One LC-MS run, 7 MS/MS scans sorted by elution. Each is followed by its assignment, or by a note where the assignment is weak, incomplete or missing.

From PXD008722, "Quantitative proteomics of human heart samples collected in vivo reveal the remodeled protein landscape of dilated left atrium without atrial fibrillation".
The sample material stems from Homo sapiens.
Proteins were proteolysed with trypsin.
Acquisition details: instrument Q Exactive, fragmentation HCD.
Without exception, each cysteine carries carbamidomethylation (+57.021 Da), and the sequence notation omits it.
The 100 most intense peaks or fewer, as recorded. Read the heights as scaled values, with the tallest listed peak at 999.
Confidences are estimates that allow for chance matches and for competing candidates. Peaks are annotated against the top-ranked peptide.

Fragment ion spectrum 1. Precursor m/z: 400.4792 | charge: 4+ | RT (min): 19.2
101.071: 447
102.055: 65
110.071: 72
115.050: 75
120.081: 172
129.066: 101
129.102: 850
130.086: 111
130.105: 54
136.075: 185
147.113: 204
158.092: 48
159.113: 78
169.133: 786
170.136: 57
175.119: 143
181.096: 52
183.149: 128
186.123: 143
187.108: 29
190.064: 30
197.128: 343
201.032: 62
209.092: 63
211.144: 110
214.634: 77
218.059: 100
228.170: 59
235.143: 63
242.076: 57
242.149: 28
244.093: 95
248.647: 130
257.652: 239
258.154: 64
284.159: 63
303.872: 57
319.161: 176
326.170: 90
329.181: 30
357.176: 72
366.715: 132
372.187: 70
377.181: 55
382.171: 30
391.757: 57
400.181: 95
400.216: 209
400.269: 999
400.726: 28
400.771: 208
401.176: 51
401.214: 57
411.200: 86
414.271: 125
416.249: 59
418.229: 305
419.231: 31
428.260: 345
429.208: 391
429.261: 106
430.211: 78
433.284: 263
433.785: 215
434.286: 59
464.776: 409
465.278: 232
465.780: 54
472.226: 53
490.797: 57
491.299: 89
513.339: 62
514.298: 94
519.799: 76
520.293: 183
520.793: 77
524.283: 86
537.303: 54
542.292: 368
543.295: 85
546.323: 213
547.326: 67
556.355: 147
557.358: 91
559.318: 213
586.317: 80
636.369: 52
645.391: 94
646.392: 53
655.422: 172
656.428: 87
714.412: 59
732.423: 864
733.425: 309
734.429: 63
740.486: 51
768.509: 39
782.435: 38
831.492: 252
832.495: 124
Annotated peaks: 732.423 = y7 | 129.102 = y1-18 | 101.071 = imm(Q) | 464.776 = y9^2 | 429.208 = b5 | 542.292 = b6 | 733.425 = y7 13C | 418.229 = y4 | 831.492 = y8 | 465.278 = y9^2 13C | 546.323 = y5 | 400.216 = y4-18 | 147.113 = y1 | 520.293 = y10-17^2 | 319.161 = y3 | 186.123 = b2 | 366.715 = y7^2 | 414.271 = internal-VSVK | 832.495 = y8 13C | 130.086 = y1-17 | 244.093 = internal-GGE | 514.298 = y15^3 | 645.391 = y6 | 524.283 = b6-18 | 411.200 = b5-18 | 543.295 = b6 13C | 430.211 = b5 13C | 520.793 = y10-17^2 13C | 519.799 = y10-18^2 | 357.176 = internal-GGEI | 372.187 = internal-KGGE | 547.326 = y5 13C | 102.055 = imm(E) | 284.159 = internal-PVS | 734.429 = y7 13C2 | 416.249 = y8^2 | 714.412 = y7-18 | 401.214 = a5 | 130.105 = y1-18 13C | 465.780 = y9^2 13C2 | 646.392 = y6 13C | 419.231 = y4 13C
Peptide call: GKGGEIQPVSVKVGDK with an M+1 precursor (prob. 98%)
Theoretical neutral mass: 1596.8835 Da
Bond coverage: 12 of 15
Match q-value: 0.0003
Precursor neutral mass: 1597.888 Da (M+1 peak)

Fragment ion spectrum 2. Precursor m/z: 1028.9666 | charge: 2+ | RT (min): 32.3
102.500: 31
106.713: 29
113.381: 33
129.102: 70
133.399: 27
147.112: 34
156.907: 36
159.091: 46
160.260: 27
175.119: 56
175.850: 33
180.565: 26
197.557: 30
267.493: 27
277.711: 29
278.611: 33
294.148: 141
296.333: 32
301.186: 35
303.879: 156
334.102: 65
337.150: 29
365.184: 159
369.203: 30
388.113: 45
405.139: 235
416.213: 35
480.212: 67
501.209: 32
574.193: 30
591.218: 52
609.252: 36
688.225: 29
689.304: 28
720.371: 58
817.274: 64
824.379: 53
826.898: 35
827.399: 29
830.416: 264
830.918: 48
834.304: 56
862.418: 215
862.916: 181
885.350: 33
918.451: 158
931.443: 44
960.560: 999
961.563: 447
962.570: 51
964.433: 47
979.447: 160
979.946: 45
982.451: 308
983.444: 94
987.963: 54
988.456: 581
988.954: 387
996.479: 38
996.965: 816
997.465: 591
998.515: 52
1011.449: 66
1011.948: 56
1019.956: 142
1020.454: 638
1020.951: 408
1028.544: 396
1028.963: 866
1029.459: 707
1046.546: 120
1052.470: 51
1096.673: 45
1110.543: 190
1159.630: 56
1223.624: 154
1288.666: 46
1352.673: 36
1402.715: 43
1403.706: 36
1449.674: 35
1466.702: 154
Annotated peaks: 1028.963 = precursor^2 | 996.965 = precursor-64^2 | 1029.459 = precursor^2 13C | 1020.454 = precursor-17^2 | 997.465 = precursor-64^2 13C | 1020.951 = precursor-17^2 13C | 982.451 = y9 | 830.416 = y15-64^2 | 405.139 = b3 | 862.418 = y15^2 | 1110.543 = y10 | 862.916 = y15^2 13C | 365.184 = y3 | 918.451 = y9-64 | 1466.702 = y13 | 1223.624 = y11 | 1019.956 = precursor-18^2 | 294.148 = y2 | 1046.546 = y10-64 | 129.102 = y1-18 | 480.212 = y4 | 334.102 = b2 | 817.274 = b6-17 | 834.304 = b6 | 1159.630 = y11-64 | 824.379 = y7 | 591.218 = b4 | 830.918 = y15-64^2 13C | 964.433 = y9-18 | 159.091 = imm(W) | 1288.666 = y12-64 | 1402.715 = y13-64 | 1352.673 = y12 | 609.252 = y5 | 1403.706 = y13-64 13C | 826.898 = y14^2 | 1449.674 = y13-17 | 301.186 = y3-64 | 416.213 = y4-64 | 147.112 = y1 | 501.209 = internal-AWNE | 827.399 = y14^2 13C
Peptide call: W(+31.99)DAWNELKGTSKEDAM(+15.99)K (prob. 90%)
Theoretical neutral mass: 2055.9208 Da
Precursor error: -1.0 ppm
Bond coverage: 13 of 16
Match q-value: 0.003
Precursor neutral mass: 2055.919 Da

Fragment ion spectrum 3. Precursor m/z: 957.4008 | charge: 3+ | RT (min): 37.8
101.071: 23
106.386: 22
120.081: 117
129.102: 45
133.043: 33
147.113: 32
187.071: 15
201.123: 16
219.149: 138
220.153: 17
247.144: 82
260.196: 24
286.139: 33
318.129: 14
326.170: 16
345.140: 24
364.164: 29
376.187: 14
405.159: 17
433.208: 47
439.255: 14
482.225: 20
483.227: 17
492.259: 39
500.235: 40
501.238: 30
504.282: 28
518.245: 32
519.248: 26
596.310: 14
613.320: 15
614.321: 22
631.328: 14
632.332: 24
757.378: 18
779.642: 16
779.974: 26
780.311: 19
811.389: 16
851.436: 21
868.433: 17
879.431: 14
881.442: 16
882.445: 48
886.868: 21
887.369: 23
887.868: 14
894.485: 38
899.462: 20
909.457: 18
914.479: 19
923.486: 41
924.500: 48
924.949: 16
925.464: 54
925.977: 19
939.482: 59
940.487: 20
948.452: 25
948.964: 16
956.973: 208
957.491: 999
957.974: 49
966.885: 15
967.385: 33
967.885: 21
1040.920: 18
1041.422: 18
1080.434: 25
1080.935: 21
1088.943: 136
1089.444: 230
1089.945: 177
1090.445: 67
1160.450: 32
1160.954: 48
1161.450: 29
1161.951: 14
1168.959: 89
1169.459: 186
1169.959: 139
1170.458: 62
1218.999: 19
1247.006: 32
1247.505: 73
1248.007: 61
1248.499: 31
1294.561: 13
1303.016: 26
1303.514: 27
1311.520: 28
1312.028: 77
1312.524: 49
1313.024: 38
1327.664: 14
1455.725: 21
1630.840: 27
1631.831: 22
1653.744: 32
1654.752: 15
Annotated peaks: 1089.444 = y18^2 13C | 1169.459 = y19^2 13C | 1089.945 = y18^2 13C2 | 1169.959 = y19^2 13C2 | 219.149 = a2 | 1088.943 = y18^2 | 120.081 = imm(F) | 1168.959 = y19^2 | 247.144 = b2 | 1312.028 = y22^2 13C | 1247.505 = y21^2 13C | 1090.445 = y18^2 13C3 | 1170.458 = y19^2 13C3 | 1248.007 = y21^2 13C2 | 1312.524 = y22^2 13C2 | 1160.954 = y19-17^2 13C | 433.208 = b4 | 129.102 = y1-18 | 492.259 = y4 | 1313.024 = y22^2 13C3 | 133.043 = imm(C(cam)) | 967.385 = y16^2 13C | 286.139 = internal-VEG | 1247.006 = y21^2 | 1160.450 = y19-17^2 | 147.113 = y1 | 1248.499 = y21^2 13C3 | 1161.450 = y19-17^2 13C2 | 364.164 = y3 | 1311.520 = y22^2 | 1303.514 = y22-17^2 13C | 1303.016 = y22-17^2 | 1080.434 = y18-17^2 | 887.369 = y15^2 13C | 101.071 = imm(Q) | 886.868 = y15^2 | 1080.935 = y18-17^2 13C | 967.885 = y16^2 13C2 | 405.159 = internal-CPF | 220.153 = a2 13C | 966.885 = y16^2 | 887.868 = y15^2 13C2 | 1161.951 = y19-17^2 13C3 | 376.187 = b3 | 1294.561 = y11
Peptide call: FVEGVCPFCGYEEARGDQCDKCGK with an M+2 precursor (prob. 90%)
Theoretical neutral mass: 2867.1772 Da
Bond coverage: 11 of 23
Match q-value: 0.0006
Precursor neutral mass: 2869.181 Da (M+2 peak)

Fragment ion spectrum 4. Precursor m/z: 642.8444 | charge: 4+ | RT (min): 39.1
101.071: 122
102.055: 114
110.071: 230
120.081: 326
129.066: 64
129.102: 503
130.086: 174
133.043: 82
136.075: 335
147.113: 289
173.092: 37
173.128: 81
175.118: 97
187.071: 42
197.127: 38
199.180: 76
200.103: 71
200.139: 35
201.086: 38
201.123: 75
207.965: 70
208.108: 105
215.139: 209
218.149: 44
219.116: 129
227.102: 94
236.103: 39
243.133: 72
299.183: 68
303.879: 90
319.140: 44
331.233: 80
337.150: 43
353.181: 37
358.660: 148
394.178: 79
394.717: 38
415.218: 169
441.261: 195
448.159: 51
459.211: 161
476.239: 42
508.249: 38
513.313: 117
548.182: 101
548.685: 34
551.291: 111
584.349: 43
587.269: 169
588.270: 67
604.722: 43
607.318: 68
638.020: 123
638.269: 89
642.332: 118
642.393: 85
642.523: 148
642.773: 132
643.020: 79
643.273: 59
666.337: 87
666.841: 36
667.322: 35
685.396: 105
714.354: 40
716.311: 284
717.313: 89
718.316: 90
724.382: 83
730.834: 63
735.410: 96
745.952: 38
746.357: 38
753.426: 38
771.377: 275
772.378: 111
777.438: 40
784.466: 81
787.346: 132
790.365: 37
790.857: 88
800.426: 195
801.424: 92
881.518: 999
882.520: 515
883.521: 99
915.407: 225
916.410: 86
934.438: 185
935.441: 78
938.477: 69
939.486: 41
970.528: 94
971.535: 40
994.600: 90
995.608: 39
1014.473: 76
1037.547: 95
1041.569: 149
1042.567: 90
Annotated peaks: 881.518 = y8 | 882.520 = y8 13C | 129.102 = y1-18 | 120.081 = imm(F) | 147.113 = y1 | 716.311 = b6 | 915.407 = b8 | 441.261 = y8^2 | 130.086 = y1-17 | 587.269 = b5 | 459.211 = b4 | 358.660 = b6^2 | 787.346 = b7 | 101.071 = imm(Q) | 102.055 = imm(E) | 883.521 = y8 13C2 | 994.600 = y9 | 717.313 = b6 13C | 916.410 = b8 13C | 133.043 = imm(C(cam)) | 784.466 = y7 | 394.178 = b7^2 | 1014.473 = b9 | 299.183 = b3 | 607.318 = internal-PPNAQV | 588.270 = b5 13C | 730.834 = b13^2 | 319.140 = internal-FGN | 777.438 = y14^2 | 995.608 = y9 13C | 508.249 = internal-PPNAQ
Peptide call: RAACQEAQVFGNQLIPPNAQVKK with an M+1 precursor (prob. 99%)
Theoretical neutral mass: 2566.3438 Da
Bond coverage: 12 of 22
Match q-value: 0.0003
Precursor neutral mass: 2567.348 Da (M+1 peak)

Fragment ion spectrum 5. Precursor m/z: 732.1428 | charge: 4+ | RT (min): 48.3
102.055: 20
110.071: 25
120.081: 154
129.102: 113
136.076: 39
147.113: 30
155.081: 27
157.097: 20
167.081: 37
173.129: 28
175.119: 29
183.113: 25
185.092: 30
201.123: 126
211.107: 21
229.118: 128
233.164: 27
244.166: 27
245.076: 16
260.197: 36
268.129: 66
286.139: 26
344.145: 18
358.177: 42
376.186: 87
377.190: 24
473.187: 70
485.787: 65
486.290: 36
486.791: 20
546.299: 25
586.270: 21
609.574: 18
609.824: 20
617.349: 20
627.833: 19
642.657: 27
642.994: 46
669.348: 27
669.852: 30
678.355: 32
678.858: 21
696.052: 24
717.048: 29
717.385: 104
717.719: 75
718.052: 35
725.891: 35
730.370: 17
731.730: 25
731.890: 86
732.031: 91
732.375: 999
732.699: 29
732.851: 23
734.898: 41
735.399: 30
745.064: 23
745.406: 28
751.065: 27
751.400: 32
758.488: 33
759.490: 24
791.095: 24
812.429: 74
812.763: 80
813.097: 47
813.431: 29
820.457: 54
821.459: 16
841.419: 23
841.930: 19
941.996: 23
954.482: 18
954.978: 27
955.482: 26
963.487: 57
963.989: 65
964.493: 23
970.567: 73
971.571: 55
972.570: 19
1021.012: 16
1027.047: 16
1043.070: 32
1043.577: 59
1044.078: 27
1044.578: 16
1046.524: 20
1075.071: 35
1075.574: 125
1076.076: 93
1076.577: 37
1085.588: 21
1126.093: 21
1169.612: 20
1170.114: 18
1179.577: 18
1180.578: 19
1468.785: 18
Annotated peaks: 120.081 = imm(F) | 229.118 = b2 | 201.123 = a2 | 1075.574 = y20^2 13C | 717.385 = y20^3 13C | 1076.076 = y20^2 13C2 | 376.186 = b3 | 717.719 = y20^3 13C2 | 970.567 = y9 | 268.129 = internal-PST-18 | 485.787 = y9^2 | 1043.577 = y20-64^2 13C | 971.571 = y9 13C | 358.177 = b3-18 | 1076.577 = y20^2 13C3 | 486.290 = y9^2 13C | 718.052 = y20^3 13C3 | 1075.071 = y20^2 | 758.488 = y7 | 1043.070 = y20-64^2 | 717.048 = y20^3 | 175.119 = y1 | 1044.078 = y20-64^2 13C2 | 286.139 = internal-PST | 110.071 = imm(H) | 377.190 = b3 13C | 759.490 = y7 13C | 211.107 = b2-18 | 1085.588 = y10 | 486.791 = y9^2 13C2 | 102.055 = a1 | 972.570 = y9 13C2 | 1044.578 = y20-64^2 13C3
Peptide call: EVFLPSTPGLGM(+15.99)HVEVKDPDGKVVLSR with an M+3 precursor (prob. 55%); alternatively EVFLPSTP(+15.99)GLGMHVEVKDPDGKVVLSR with an M+3 precursor (prob. 30%); alternatively anything else (prob. 15%)
Precursor neutral mass: 2924.542 Da (M+3 peak)

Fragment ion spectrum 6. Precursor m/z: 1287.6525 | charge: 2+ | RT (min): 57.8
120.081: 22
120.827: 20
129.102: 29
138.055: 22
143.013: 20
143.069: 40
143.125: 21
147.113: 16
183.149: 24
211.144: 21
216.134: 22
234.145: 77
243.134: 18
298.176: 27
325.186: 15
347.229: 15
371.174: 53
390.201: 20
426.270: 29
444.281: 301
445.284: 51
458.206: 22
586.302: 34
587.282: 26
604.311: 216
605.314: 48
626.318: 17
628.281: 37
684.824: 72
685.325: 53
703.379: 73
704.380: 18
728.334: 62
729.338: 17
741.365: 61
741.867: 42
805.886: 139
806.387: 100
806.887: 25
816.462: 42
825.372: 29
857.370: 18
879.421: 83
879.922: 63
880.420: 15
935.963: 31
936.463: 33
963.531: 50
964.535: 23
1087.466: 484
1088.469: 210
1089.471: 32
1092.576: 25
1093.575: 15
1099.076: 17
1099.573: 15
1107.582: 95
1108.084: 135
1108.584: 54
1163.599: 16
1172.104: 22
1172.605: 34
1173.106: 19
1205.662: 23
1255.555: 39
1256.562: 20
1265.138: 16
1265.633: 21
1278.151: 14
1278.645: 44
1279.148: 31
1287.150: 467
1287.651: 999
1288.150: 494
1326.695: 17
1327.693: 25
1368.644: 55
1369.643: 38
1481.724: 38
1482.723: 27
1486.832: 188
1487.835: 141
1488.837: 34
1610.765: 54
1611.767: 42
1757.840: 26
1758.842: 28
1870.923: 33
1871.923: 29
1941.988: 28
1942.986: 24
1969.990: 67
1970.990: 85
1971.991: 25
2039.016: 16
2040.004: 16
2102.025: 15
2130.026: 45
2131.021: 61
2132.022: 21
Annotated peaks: 1287.651 = precursor^2 13C | 1288.150 = precursor^2 13C2 | 1087.466 = b9 | 1287.150 = precursor^2 | 444.281 = y4 | 604.311 = y5 | 1088.469 = b9 13C | 1486.832 = y13 | 1487.835 = y13 13C | 805.886 = b14^2 | 1108.084 = y19^2 13C | 806.387 = b14^2 13C | 1107.582 = y19^2 | 1970.990 = b17 13C | 879.421 = b15^2 | 234.145 = y2 | 703.379 = y6 | 684.824 = b12^2 | 1969.990 = b17 | 879.922 = b15^2 13C | 728.334 = internal-PPRDFD | 741.365 = b13^2 | 2131.021 = b18 13C | 1368.644 = b12 | 1108.584 = y19^2 13C2 | 1610.765 = b14 | 685.325 = b12^2 13C | 371.174 = internal-CPL | 445.284 = y4 13C | 963.531 = y8 | 605.314 = y5 13C | 2130.026 = b18 | 1278.645 = precursor-17^2 | 741.867 = b13^2 13C | 1611.767 = b14 13C | 816.462 = y7 | 1255.555 = b11 | 1481.724 = b13 | 1369.643 = b12 13C | 628.281 = b11^2 | 1172.605 = y20^2 13C | 586.302 = y5-18 | 1488.837 = y13 13C2 | 936.463 = b16^2 13C | 1870.923 = b16 | 1089.471 = b9 13C2 | 1279.148 = precursor-17^2 13C | 935.963 = b16^2 | 825.372 = b7 | 129.102 = y1-18 | 1871.923 = b16 13C | 426.270 = y4-18 | 1758.842 = b15 13C | 1941.988 = a17 | 298.176 = internal-PLS | 1482.723 = b13 13C | 1757.840 = b15 | 587.282 = y5-17 | 1971.991 = b17 13C2 | 1092.576 = y9 | 806.887 = b14^2 13C2 | 1942.986 = a17 13C | 183.149 = internal-PL-28 | 964.535 = y8 13C | 1205.662 = y10 | 120.081 = imm(F) | 216.134 = y2-18 | 458.206 = internal-CPLS | 1172.104 = y20^2 | 211.144 = internal-PL | 2132.022 = b18 13C2 | 390.201 = internal-LEF | 1256.562 = b11 13C | 1173.106 = y20^2 13C2 | 704.380 = y6 13C | 243.134 = internal-LE | 729.338 = internal-PPRDFD 13C | 1099.076 = y19-17^2 | 1163.599 = y20-17^2 | 147.113 = y1 | 880.420 = b15^2 13C2 | 2102.025 = a18 | 1093.575 = y9 13C | 1099.573 = y19-17^2 13C | 347.229 = y3 | 1278.151 = precursor-18^2
Peptide call: TEEPPRDFDPALLEFLVCPLSK with an M+1 precursor (prob. 99%)
Theoretical neutral mass: 2572.2883 Da
Bond coverage: 15 of 21
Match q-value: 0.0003
Precursor neutral mass: 2573.290 Da (M+1 peak)

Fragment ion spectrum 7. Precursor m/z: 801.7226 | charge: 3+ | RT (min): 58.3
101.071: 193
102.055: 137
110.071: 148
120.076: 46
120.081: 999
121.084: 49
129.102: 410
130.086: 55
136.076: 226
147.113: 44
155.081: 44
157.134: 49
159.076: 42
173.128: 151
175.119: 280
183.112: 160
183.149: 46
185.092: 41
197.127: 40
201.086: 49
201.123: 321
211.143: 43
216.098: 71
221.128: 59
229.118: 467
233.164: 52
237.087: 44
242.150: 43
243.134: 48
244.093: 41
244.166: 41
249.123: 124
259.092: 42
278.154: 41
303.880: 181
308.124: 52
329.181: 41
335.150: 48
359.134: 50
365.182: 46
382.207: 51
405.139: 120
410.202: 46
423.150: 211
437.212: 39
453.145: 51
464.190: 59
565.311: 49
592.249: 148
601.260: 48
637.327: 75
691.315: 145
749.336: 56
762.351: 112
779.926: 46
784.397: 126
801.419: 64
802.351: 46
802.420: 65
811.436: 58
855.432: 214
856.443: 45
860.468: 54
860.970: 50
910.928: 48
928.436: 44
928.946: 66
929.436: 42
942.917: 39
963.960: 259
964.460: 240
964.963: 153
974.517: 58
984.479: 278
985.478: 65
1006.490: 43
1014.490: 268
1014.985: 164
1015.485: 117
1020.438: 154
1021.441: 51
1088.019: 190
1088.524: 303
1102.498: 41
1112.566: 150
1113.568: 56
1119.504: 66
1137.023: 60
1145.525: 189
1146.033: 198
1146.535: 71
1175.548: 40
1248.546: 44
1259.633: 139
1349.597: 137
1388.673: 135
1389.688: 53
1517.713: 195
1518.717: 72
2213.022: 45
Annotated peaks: 120.081 = imm(F) | 229.118 = b2 | 201.123 = a2 | 1088.524 = y18^2 13C | 175.119 = y1 | 984.479 = y8 | 1014.490 = y17^2 | 963.960 = y16^2 | 964.460 = y16^2 13C | 855.432 = y7 | 1146.033 = y19^2 13C | 1517.713 = y12 | 101.071 = imm(Q) | 1088.019 = y18^2 | 1145.525 = y19^2 | 1014.985 = y17^2 13C | 964.963 = y16^2 13C2 | 1112.566 = y9 | 1259.633 = y10 | 102.055 = imm(E) | 1388.673 = y11 | 784.397 = y6 | 249.123 = internal-FT | 1015.485 = y17^2 13C2 | 637.327 = y5 | 1518.717 = y12 13C | 1146.535 = y19^2 13C2 | 985.478 = y8 13C | 1137.023 = y19-17^2 | 221.128 = internal-FT-28 | 1113.568 = y9 13C | 1389.688 = y11 13C | 201.086 = internal-EA | 121.084 = imm(F) 13C | 243.134 = internal-IE | 410.202 = internal-AD(-18.01)QI | 856.443 = y7 13C | 928.436 = y15^2 | 242.150 = internal-QI | 259.092 = internal-EE | 329.181 = internal-KEA | 437.212 = y3
Peptide call: IDFTAD(-18.01)QIEEFKEAFSLFDR (prob. 85%); alternatively anything else (prob. 15%)
Theoretical neutral mass: 2402.1430 Da
Precursor error: +1.2 ppm
Bond coverage: 15 of 19
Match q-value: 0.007
Precursor neutral mass: 2402.146 Da